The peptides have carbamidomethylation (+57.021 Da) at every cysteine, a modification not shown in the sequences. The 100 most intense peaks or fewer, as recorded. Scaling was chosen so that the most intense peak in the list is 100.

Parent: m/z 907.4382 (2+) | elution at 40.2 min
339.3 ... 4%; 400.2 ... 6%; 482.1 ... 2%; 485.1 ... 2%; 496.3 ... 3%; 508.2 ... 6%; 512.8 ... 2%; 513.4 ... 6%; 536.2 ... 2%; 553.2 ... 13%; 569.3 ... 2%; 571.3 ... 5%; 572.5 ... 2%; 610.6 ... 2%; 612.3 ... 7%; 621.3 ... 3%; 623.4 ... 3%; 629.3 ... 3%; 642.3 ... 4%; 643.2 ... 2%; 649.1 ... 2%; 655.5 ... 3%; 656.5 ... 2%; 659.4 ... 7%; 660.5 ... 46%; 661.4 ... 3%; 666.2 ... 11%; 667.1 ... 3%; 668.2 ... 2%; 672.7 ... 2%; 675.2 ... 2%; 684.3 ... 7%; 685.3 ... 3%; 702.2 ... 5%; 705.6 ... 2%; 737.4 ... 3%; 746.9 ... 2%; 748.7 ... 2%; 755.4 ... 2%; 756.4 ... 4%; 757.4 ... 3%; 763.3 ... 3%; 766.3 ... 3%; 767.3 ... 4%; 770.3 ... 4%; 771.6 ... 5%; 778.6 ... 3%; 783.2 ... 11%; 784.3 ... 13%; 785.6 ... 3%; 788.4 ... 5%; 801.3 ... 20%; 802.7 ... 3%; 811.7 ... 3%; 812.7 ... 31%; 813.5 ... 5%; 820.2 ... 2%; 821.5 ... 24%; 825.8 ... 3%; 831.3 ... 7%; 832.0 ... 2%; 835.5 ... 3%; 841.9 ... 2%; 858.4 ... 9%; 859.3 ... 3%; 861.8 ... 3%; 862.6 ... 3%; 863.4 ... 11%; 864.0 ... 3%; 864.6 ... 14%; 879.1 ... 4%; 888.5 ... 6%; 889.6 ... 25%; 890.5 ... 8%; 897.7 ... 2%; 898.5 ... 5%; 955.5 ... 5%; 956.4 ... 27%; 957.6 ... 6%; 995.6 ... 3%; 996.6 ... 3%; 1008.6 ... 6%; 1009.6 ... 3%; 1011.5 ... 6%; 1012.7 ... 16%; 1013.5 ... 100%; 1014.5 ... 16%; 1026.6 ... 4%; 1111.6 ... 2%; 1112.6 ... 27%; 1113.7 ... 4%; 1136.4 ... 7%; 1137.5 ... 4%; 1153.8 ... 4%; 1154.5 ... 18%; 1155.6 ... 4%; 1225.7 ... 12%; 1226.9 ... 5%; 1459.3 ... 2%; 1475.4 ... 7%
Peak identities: 642.3 y5-18 | 660.5 y5 | 661.4 y5 M+1 | 684.3 b6-18 | 783.2 b7-18 | 784.3 b7-17 | 788.4 y6 | 801.3 b7 | 812.7 y14-18^2+ | 821.5 y14^2+ | 858.4 b8 | 955.5 b9 | 956.4 y8 | 957.6 y8 M+1 | 1013.5 y9 | 1014.5 y9 M+1 | 1112.6 y10 | 1113.7 y10 M+1 | 1154.5 b11 | 1155.6 b11 M+1 | 1225.7 y11 | 1226.9 y11 M+1
Leading candidate: GDQCQLVGPAQPSHWK(+6)
Confidence in the match: 99%
Lower-ranked matches: n/a
PTMs: a heavy SILAC label on K16 | Monoisotopic mass: 1812.8673 Da | Precursor mass error: -3.0 ppm | Share of listed intensity explained: 53% | Bond coverage: 8 of 15 | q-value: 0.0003 | Observed mass: 1812.862 Da | Order not shown by the fragments: G1-D2, Q3-Q5, P12-K16

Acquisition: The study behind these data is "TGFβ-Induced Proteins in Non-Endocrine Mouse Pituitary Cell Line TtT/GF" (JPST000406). Biological source: Mus musculus. Sample conditions: strain: TtT/GF; material: cultured cells; silac mix: vehicle (light) and TGFβ (heavy); fraction: fraction 16. Digest: trypsin. Mass spectrometer: LTQ Orbitrap. Expect fragment mass errors of up to 0.5 m/z.